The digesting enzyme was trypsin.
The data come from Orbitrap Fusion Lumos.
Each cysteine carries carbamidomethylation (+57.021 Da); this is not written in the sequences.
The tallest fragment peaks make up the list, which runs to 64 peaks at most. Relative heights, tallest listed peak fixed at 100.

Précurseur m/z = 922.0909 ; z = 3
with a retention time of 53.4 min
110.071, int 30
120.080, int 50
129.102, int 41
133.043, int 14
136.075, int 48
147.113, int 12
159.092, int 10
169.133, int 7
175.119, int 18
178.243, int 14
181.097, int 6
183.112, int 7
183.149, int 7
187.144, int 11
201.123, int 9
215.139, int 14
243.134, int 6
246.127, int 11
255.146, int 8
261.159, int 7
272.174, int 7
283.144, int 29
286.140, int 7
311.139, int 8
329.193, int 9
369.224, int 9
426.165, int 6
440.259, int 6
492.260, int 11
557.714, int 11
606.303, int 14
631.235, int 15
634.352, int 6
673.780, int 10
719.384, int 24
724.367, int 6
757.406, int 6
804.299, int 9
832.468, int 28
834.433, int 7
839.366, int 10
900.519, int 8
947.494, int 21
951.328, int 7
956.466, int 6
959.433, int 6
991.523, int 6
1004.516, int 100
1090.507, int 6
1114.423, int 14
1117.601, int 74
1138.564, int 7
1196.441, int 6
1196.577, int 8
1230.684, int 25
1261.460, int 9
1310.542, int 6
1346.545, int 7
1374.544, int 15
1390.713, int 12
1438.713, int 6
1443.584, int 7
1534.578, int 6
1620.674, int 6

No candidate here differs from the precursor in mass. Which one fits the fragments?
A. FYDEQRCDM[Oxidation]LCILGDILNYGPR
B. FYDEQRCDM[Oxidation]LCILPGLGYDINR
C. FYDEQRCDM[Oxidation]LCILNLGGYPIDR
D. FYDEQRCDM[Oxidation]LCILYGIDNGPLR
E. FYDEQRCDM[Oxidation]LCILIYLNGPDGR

Answer: A
Count the b and y ions that match: 21 for A, 14 for B, 14 for C, 14 for D and 14 for E.

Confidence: near certain
Labelled peaks: [(175.119, "y1"), (272.174, "y2"), (329.193, "y3"), (492.260, "y4"), (606.303, "y5"), (719.384, "y6"), (832.468, "y7"), (947.494, "y8"), (1004.516, "y9"), (1117.601, "y10"), (1230.684, "y11"), (1390.713, "y12"), (311.139, "b2"), (426.165, "b3"), (839.366, "b6"), (1114.423, "b8"), (557.714, "b8^2+"), (1261.460, "b9"), (631.235, "b9^2+"), (1374.544, "b10"), (1534.578, "b11"), (255.146, "y2-NH3"), (1310.542, "b10-CH4SO"), (283.144, "a2"), (1346.545, "a10"), (286.140, "internal-LGD"), (120.080, "immonium F"), (133.043, "immonium C(cam)"), (136.075, "immonium Y")]